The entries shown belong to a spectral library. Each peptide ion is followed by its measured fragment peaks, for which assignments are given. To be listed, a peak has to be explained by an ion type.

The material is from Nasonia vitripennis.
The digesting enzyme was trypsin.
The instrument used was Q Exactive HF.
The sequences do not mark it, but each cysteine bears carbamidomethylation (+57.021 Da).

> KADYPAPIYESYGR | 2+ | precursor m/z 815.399
#1 136.0753,5 imm. Y
#2 172.1437,1 a2
#3 175.1187,3 y1
#4 182.1281,2 b2-18
#5 183.1120,1 b2-17
#6 200.1384,5 b2
#7 297.1546,8 b3-18
#8 298.1390,3 b3-17
#9 315.1651,15 b3
#10 350.1334,2 int. ADY
#11 450.2324,13 a4
#12 460.2184,4 b4-18
#13 461.2036,2 b4-17
#14 478.2286,23 b4
#15 482.2339,6 y4
#16 492.7396,5 y8(2+)
#17 547.2867,1 a5
#18 575.2807,2 b5
#19 576.7855,3 y10(2+)
#20 611.2766,1 y5
#21 618.3231,2 a6
#22 646.3192,7 b6
#23 658.3173,3 y11(2+)
#24 774.3312,5 y6
#25 806.3899,3 prec-18(2+)
#26 806.8854,4 prec-17(2+)
#27 856.4528,2 b8
#28 984.4754,34 y8
#29 1055.5114,14 y9
#30 1152.5646,100 y10
#31 1315.6284,21 y11
#32 1430.6522,13 y12
#33 1501.6871,11 y13
Confidence in the match: high, 99%

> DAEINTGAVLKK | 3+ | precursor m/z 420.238
#1 87.0556,7 imm. N
#2 88.0399,10 a1
#3 101.0711,6 int. GA-28
#4 102.0554,12 imm. E
#5 129.0660,2 int. GA
#6 129.1022,36 y1-18
#7 130.0862,13 y1-17
#8 143.1178,3 int. AV-28
#9 147.1126,24 y1
#10 159.0763,100 a2
#11 169.0606,2 b2-18
#12 171.1127,5 int. AV
#13 173.0916,6 int. AE-28
#14 187.0712,43 b2
#15 188.1031,5 int. NT-28
#16 200.1385,2 int. IN-28
#17 201.0862,6 int. AE
#18 215.1389,45 int. EI-28
#19 216.0978,5 int. NT
#20 225.1233,5 int. EI-18
#21 228.1344,11 int. IN
#22 242.1860,10 int. LK
#23 243.1337,8 int. EI
#24 257.1969,2 y2-18
#25 275.2070,15 y2
#26 308.2107,2 y6(2+)
#27 316.1145,11 b3
#28 329.1807,2 int. INT
#29 344.1564,3 int. NTGA
#30 358.7359,6 y7(2+)
#31 388.2907,15 y3
#32 406.7512,7 y8-18(2+)
#33 407.2476,12 y8-17(2+)
#34 415.7571,11 y8(2+)
#35 463.2957,2 y9-18(2+)
#36 463.7885,5 y9-17(2+)
#37 472.2972,10 y9(2+)
#38 487.3623,10 y4
#39 527.8177,13 y10-18(2+)
#40 536.8210,6 y10(2+)
#41 558.4003,9 y5
#42 615.4191,22 y6
#43 716.4666,19 y7
#44 812.4933,5 y8-18
#45 813.4784,6 y8-17
#46 830.5079,25 y8
Confidence in the match: high, 99%